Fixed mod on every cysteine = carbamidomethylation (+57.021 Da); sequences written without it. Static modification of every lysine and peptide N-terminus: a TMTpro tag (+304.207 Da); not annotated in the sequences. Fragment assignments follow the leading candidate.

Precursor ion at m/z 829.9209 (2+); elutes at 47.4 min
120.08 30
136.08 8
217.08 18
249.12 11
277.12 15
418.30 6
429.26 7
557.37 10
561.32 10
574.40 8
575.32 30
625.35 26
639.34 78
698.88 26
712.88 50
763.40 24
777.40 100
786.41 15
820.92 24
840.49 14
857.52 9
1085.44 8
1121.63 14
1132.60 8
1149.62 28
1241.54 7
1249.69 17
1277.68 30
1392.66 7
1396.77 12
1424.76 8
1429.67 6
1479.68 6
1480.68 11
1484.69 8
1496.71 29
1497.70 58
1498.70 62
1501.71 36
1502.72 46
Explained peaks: 1085.44 y9, 1241.54 y10 +R, 418.30 b1 +I, 574.40 b2 +R, 857.52 b5 +PGE, 429.26 b5^2, 1149.62 b7 +YE, 575.32 b7^2, 1277.68 b8 +Q, 639.34 b8^2, 1424.76 b9 +F, 712.88 b9^2, 777.40 b10^2 +E, 217.08 y2-H2O, 557.37 b2-NH3, 840.49 b5-NH3, 1132.60 b7-NH3, 1121.63 a7, 1249.69 a8, 820.92 precursor-H2O^2, 249.12 int(FE-CO), 277.12 int(FE), 120.08 Imm-F, 136.08 Imm-Y
Assignment: IRPGEYEQFES
Confidence: 99%
PTMs: only the fixed ones | Calculated mass: 1657.8272 Da | Error: +0.0 ppm | Intensity explained: 58% | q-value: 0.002 | Source protein: Band 4.1-like protein 1 (Epb41l1, Q9Z2H5) | Residues: 338-348

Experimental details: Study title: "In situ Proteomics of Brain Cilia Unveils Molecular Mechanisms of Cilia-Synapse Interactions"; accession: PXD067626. The biological material was derived from Mus musculus. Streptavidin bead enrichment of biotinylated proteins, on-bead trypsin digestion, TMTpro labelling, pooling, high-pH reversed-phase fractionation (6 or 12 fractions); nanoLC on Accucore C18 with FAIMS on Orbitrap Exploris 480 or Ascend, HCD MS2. Conditions of this sample: extract: streptavidin-enriched biotinylated proteins; fraction: fraction 3. Proteolysis: trypsin. Ions fragmented via HCD.